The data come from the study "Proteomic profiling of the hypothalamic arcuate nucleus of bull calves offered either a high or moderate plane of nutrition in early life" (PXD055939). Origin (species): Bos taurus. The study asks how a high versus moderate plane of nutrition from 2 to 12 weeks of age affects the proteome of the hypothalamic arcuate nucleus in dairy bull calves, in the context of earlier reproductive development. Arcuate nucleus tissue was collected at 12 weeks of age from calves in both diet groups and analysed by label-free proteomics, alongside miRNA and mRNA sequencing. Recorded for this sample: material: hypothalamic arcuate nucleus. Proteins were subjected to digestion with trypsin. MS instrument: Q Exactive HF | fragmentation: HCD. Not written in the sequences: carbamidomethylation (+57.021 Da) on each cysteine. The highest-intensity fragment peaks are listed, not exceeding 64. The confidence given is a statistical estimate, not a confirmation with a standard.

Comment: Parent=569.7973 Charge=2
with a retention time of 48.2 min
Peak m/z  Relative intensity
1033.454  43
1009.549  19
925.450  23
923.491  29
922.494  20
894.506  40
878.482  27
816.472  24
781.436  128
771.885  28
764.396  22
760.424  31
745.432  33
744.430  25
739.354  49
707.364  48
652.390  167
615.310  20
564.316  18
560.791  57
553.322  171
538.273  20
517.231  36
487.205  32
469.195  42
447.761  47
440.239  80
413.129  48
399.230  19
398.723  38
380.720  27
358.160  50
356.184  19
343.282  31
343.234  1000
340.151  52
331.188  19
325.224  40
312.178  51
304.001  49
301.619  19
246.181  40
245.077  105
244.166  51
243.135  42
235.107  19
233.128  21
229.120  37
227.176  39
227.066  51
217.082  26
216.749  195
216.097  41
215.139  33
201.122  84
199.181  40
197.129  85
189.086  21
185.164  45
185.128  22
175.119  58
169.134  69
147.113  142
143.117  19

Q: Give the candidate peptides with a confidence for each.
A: EDLEVIQHR
Posterior probability: 99%

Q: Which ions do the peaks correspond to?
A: 175.119 = y1; 312.178 = y2; 440.239 = y3; 553.322 = y4; 652.390 = y5; 781.436 = y6; 894.506 = y7; 447.761 = y7^2; 1009.549 = y8; 245.077 = b2; 358.160 = b3; 487.205 = b4; 764.396 = y6-17; 227.066 = b2-18; 340.151 = b3-18; 469.195 = b4-18; 217.082 = a2; 560.791 = precursor-18^2

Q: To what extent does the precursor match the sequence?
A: Calculation gives m/z 569.7962, hence an error of +1.9 ppm.

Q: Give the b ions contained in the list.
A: b2, b3 and b4.

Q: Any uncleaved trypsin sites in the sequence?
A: No.

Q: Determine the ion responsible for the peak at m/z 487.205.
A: mz=487.205; ion=b4; description=the first 4 residues (EDLE), charge 1+